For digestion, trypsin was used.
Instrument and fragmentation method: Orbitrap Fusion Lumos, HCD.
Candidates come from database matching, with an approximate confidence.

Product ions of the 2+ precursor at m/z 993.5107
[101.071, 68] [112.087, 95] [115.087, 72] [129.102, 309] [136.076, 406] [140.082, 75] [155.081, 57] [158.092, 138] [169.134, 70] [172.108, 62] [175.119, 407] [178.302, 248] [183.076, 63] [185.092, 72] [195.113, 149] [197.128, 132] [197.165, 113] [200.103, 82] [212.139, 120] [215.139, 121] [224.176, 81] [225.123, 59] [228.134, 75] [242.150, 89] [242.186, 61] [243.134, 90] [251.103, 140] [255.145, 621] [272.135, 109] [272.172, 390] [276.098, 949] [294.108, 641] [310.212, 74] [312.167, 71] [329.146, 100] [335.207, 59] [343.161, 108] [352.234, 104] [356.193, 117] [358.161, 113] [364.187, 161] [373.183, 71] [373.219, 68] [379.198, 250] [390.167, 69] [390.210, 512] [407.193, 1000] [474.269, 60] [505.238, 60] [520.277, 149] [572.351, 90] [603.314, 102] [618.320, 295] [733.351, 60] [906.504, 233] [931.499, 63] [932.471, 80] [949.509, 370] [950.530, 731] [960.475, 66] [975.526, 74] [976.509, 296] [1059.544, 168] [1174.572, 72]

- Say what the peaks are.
  y1 (175.119), y3 (390.210), y4 (505.238), y5 (618.320), y6 (733.351), y8 (960.475), y9 (1059.544), y10 (1174.572), b2 (242.186), y1-17 (158.092), y2-17 (272.135), y3-17 (373.183), b2-18 (224.176), b3-18 (352.234), imm. Q (101.071), imm. R-17 (112.087)

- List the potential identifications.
  KLQAELEDVQVDIDTNR
Assignment confidence: almost certain, 99%

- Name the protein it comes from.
  Myosin motor domain-containing protein (O3P69_018921, A0AAW0SHC1), residues 1084 to 1100.

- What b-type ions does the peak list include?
  b2.

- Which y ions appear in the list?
  y1, y3, y4, y5, y6, y8, y9 and y10.